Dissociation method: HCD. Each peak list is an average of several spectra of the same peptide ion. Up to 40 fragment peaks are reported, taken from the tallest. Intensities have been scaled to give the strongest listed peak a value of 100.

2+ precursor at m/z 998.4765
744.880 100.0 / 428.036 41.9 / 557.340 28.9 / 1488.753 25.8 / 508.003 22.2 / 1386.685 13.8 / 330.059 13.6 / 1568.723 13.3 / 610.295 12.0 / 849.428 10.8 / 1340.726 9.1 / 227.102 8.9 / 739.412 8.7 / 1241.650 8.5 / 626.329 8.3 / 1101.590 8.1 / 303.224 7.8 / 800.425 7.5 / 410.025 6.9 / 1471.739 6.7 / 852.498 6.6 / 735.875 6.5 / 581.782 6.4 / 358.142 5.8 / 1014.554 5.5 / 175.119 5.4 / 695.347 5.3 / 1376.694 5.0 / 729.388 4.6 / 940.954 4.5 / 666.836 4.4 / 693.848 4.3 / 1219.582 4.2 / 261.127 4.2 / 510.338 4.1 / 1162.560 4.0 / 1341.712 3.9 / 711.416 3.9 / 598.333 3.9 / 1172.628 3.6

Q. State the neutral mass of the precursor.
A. Mass (neutral) 1994.938 Da, computed as (m/z − 1.00728) × 2.

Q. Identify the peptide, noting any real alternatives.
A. LSPEMVS[+79.9663]ASTLAGDPITAR, confident, 98%

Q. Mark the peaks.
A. y1 at 175.119, int(PEM) at 358.142, y5 at 557.340, y7 at 729.388, y8 at 800.425, y17-H3PO4++ at 849.428, y10 at 1014.554, y11 at 1101.590, y12 at 1172.628, y13-H3PO4 at 1241.650, y14-H3PO4 at 1340.726, y14-H3PO4 iso1 at 1341.712